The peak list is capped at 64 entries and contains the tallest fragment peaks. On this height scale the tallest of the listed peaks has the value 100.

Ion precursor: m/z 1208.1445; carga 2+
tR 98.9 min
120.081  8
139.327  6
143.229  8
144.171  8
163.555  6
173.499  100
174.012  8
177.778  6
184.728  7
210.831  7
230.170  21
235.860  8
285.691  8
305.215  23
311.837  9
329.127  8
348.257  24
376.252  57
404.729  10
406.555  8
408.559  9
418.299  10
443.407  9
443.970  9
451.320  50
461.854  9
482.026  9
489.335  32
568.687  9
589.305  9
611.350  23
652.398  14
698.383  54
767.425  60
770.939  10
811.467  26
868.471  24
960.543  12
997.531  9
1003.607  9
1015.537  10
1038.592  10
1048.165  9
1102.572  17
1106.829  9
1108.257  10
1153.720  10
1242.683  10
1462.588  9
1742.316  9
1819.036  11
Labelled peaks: 767.43 b4, 376.25 b1, 698.38 y3, 451.32 y1, 489.34 b2, 811.47 y4, 868.47 b5, 348.26 a1, 611.35 y2, 305.22 whole tag, 1102.57 b7, 652.40 b3, 1242.68 y8, 1015.54 b6, 1038.59 y6, 997.53 b6-H2O, 120.08 imm(F)
Hits:
* [+304.2071]-ALYDTFSAFGNILSC[+57.0215]K[+304.2071], 0.99
PTMs: a TMTpro tag on the N-terminus, carbamidomethylation on C15 and a TMTpro tag on K16
Monoisotopic mass: 2414.2801 Da
Observed mass: 2414.274 Da
Order not shown by the fragments: F9-G10, N11-I12

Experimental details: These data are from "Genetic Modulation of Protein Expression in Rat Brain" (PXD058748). This sample is of Rattus norvegicus origin. Brain proteomes of two parental rat strains and 29 HXB/BXH recombinant inbred strains were profiled by TMT-based proteomics to map genetic regulation of protein expression. Runs are fractions of pooled TMT-labelled samples, so individual strains are mixed within each run. Proteins were cut into peptides with trypsin. Fragmentation was carried out by HCD, with Orbitrap Fusion as the instrument.